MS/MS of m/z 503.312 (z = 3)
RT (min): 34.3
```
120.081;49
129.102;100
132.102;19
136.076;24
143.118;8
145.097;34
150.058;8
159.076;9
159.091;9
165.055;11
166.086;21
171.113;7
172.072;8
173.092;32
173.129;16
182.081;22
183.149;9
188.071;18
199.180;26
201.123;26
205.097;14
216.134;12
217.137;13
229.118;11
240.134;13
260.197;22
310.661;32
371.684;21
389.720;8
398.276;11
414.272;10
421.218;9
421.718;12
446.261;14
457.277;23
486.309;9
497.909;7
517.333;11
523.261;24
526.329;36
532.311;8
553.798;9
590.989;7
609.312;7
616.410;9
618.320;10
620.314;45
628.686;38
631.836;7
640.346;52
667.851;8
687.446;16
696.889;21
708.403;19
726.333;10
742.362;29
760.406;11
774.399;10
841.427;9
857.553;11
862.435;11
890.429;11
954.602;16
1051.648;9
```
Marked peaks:
- 129.102: y1-H2O
- 120.081: b2-H2O++
- 526.329: y10++
- 457.277: b4
- 260.197: y2
- 708.403: b7
- 954.602: y9
- 687.446: y6
- 240.134: b2-NH3
- 517.333: y4
- 857.553: y8
- 1051.648: y10
- 616.410: y5
Putative peptide: KQSLPPGLAVKELK
Confidence: firm
Molecular formula: C69H122N18O19 | Theoretical neutral mass: 1506.9134 Da | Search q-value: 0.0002 | From protein: Large ribosomal subunit protein eL38 (RPL38, P63173) | Residues: 57-70 | Taxon: Homo sapiens | Order not fixed by the main ion series: K1-L4, K11-E12, L13-K14

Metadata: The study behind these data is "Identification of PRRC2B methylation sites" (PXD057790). In terms of species, the sample is from Homo sapiens. Proteins were cut into peptides with chymotrypsin. The instrument in this experiment was Q Exactive; ions were fragmented by HCD.